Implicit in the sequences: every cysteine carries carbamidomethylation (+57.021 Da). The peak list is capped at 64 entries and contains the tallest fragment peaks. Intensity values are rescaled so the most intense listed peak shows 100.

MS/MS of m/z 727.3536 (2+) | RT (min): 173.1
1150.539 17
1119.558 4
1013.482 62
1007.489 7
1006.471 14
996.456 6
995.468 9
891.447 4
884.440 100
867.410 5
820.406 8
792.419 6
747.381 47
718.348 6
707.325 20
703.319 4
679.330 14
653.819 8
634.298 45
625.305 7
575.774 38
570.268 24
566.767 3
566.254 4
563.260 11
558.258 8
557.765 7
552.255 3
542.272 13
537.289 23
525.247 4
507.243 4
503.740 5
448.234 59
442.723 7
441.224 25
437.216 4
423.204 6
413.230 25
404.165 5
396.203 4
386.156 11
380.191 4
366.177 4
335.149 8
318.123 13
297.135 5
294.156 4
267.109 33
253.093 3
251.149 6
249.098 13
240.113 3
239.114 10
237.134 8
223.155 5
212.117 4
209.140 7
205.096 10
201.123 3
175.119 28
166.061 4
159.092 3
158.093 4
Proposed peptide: FGVHEHIADICR
Confidence in the match: confident
Could also be: nothing close
Monoisotopic mass: 1452.6932 Da
Error: -0.4 ppm
Bond coverage: 11 of 11
Organism: Cupriavidus metallidurans
Observed mass: 1452.693 Da
What each peak is: 175.119 is y1 +R, 335.149 is y2 +C, 448.234 is y3 +I, 563.260 is y4 +D, 634.298 is y5 +A, 747.381 is y6 +I, 884.440 is y7 +H, 442.723 is y7(2+), 1013.482 is y8 +E, 507.243 is y8(2+), 1150.539 is y9 +H, 575.774 is y9(2+), 625.305 is y10(2+) +V, 653.819 is y11(2+) +G, 205.096 is b2 +FG, 441.224 is b4 +VH, 570.268 is b5 +E, 707.325 is b6 +H, 820.406 is b7 +I, 891.447 is b8 +A, 1006.471 is b9 +D, 503.740 is b9(2+), 1119.558 is b10 +I, 158.093 is y1-17, 318.123 is y2-17, 867.410 is y7-17, 995.468 is y8-18, 996.456 is y8-17, 566.767 is y9-18(2+), 552.255 is b5-18, 413.230 is a4, 542.272 is a5, 679.330 is a6, 792.419 is a7, 718.348 is prec-18(2+), 209.140 is internal-VH-28, 223.155 is internal-HI-28, 237.134 is internal-VH, 239.114 is internal-HE-28, 249.098 is internal-HE-18, 251.149 is internal-HI, 267.109 is internal-HE, 294.156 is internal-GVH, 366.177 is internal-VHE, 380.191 is internal-EHI, 386.156 is internal-HEH-18, 404.165 is internal-HEH, 437.216 is internal-HIAD

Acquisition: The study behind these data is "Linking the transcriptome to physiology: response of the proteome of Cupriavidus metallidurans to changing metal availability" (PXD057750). Organism(s): Cupriavidus metallidurans CH34. Sample details: medium: Tris-buffered mineral salt medium with sodium gluconate. Enzyme used for proteolysis: trypsin. Instrument: Orbitrap Exploris 480; fragmentation: HCD.